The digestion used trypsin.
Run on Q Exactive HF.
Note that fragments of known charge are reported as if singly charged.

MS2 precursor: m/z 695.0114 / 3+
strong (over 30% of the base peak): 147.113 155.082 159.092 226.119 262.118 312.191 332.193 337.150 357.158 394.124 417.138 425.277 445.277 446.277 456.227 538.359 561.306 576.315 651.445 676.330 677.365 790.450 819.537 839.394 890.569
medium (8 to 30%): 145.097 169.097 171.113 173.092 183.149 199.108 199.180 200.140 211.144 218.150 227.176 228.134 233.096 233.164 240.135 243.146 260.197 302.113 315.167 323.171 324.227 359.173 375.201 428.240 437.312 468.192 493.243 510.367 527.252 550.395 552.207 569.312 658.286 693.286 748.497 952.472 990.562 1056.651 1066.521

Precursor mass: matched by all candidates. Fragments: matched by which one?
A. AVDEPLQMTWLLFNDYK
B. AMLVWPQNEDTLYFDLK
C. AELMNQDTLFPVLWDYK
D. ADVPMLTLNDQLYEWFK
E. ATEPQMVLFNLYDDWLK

ATEPQMVLFNLYDDWLK, listed as E. The matched b and y ions number 2 for A, 2 for B, 1 for C, 1 for D and 11 for E.

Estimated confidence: 0.99
Peak annotations: 145.097: a2, 147.113: y1, 155.082: b2-18, 159.092: imm(W), 173.092: b2, 260.197: y2, 357.158: internal PQM, 359.173: internal QMV, 375.201: internal LFN, 394.124: internal YDD, 417.138: internal DDW, 446.277: y3, 456.227: internal PQMV, 527.252: b5, 561.306: y4, 569.312: internal PQMVL, 658.286: b6, 676.330: y5, 839.394: y6, 952.472: y7, 1066.521: y8